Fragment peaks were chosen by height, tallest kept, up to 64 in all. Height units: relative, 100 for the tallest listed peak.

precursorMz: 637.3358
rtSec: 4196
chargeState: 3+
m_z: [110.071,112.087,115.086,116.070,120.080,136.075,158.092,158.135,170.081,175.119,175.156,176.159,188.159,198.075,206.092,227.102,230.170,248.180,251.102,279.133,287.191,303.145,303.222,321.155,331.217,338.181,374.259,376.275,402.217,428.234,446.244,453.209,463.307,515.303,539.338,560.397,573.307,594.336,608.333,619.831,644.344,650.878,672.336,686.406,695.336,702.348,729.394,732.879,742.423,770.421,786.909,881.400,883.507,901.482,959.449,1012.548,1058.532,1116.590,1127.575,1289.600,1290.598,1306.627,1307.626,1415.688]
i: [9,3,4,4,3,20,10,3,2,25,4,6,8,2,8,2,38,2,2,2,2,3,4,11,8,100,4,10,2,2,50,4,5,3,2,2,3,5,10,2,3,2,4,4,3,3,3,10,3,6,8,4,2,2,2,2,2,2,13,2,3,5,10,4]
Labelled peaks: 112.087 [imm. R-NH3]; 136.075 [imm. Y]; 158.092 [y1-NH3]; 175.119 [y1]; 227.102 [int PE]; 230.170 [cleaved tag]; 303.222 [a1]; 321.155 [y2-NH3]; 331.217 [b1]; 338.181 [y2]; 428.234 [b2-H2O]; 446.244 [b2]; 453.209 [y3]; 515.303 [b5²⁺]; 608.333 [b7²⁺]; 619.831 [y8²⁺]; 644.344 [a4]; 672.336 [b4]; 695.336 [y5]; 729.394 [b9²⁺]; 732.879 [y10²⁺]; 770.421 [int PEK(tmt)GE]; 786.909 [b10²⁺]; 881.400 [y7]; 883.507 [int PEK(tmt)GEI]
Peptide call: (tmt)-TDPEK(tmt)GEIEDYR
Match probability: 99%
Precursor error: +1.1 ppm
From protein: Polyribonucleotide nucleotidyltransferase 1, mitochondrial (PNPT1, Q8TCS8)
Location: 517-528
Protein's organism: Homo sapiens
Observed mass: 1908.986 Da
Order not shown by the fragments: P3-E4, G6-E7, I8-E9

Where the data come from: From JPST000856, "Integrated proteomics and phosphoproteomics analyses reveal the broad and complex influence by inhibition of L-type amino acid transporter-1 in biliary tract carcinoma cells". Origin (species): Homo sapiens. Sample conditions: strain: KKU-213; material: biliary tract cancer cells; extract: whole proteome. Enzymatic digestion was performed using trypsin. Tandem mass spectra were obtained on Q Exactive.